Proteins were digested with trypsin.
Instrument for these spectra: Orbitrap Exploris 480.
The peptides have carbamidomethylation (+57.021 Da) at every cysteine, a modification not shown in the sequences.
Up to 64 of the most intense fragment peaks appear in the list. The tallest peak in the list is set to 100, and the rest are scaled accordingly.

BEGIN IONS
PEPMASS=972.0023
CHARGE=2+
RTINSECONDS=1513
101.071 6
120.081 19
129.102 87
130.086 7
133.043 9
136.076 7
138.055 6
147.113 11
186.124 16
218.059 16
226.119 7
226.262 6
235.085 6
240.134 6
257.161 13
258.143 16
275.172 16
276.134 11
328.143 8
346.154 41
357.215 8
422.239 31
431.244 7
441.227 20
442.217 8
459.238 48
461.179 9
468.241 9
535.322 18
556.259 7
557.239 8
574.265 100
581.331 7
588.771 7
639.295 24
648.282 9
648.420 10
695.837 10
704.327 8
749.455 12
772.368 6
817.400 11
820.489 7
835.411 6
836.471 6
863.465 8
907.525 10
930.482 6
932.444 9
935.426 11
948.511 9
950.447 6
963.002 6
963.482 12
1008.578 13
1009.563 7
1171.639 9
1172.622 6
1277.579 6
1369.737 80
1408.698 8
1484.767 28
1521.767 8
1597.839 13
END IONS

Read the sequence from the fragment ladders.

In neutral form, the 2+ precursor at m/z 972.0023 has a mass of 1941.990 Da.

y series from the C-terminal end, starting value H2O + H+ (19.018):
y1 147.113: +128.095 = K
y2 275.172: +128.059 = Q
y3 422.239: +147.067 = F
y4 535.322: +113.083 = L/I
y6 749.455: +214.133 = possibly L/I + T
y7 820.489: +71.034 = A
y8 907.525: +87.036 = S
y9 1008.578: +101.053 = T
y10 1171.639: +163.061 = Y
y12 1369.737: +198.098 = possibly P + T
y13 1484.767: +115.030 = D
y14 1597.839: +113.072 = L/I
Beyond the last y ion, up to the whole peptide (MH+): 345.16 = a gap of unknown composition

The b-ion series, read from the N-terminus, with a start of 1.007 (one proton):
b2 218.059: +217.052 = possibly C(+57.02) + G
b3 346.154: +128.095 = K
b4 459.238: +113.084 = L/I
b5 574.265: +115.027 = D
b7 772.368: +198.103 = possibly P + T
b8 935.426: +163.058 = Y
b? 1521.767: +586.341 = a gap of unknown composition
(MH+ - H2O) less the final b ion: 403.22 = a gap of unknown composition

Partial sequence: (217.052 Da)KLD(198.103 Da)YTSA(214.133 Da)LFQK. I and L are not distinguished.

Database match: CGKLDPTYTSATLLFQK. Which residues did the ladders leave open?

Gap 217.052 -> C[+57.0215]G (217.052)
Gap 198.103 -> PT (198.100)
Gap 214.133 -> TL (214.132)
Its calculated mass is 1941.987 Da, and the precursor gives 1941.990.

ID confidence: 99%
Fragment annotation: 147.11 y1, 275.17 y2, 422.24 y3, 535.32 y4, 749.46 y6, 820.49 y7, 907.53 y8, 1008.58 y9, 1171.64 y10, 1369.74 y12, 1484.77 y13, 1597.84 y14, 863.47 y15++, 218.06 b2, 346.15 b3, 459.24 b4, 574.27 b5, 772.37 b7, 935.43 b8, 1408.70 b13, 1521.77 b14, 129.10 y1-H2O, 130.09 y1-NH3, 257.16 y2-H2O, 258.14 y2-NH3, 328.14 b3-H2O, 441.23 b4-H2O, 442.22 b4-NH3, 556.26 b5-H2O, 557.24 b5-NH3, 588.77 b11-H2O++, 1277.58 b12-H2O, 639.30 b12-H2O++, 695.84 b13-H2O++, 133.04 a1, 431.24 a4, 963.00 precursor-H2O++, 963.48 precursor-NH3++, 186.12 int. GK, 276.13 int. FQ, 357.22 int. KLD, 101.07 Q immonium, 120.08 F immonium, 136.08 Y immonium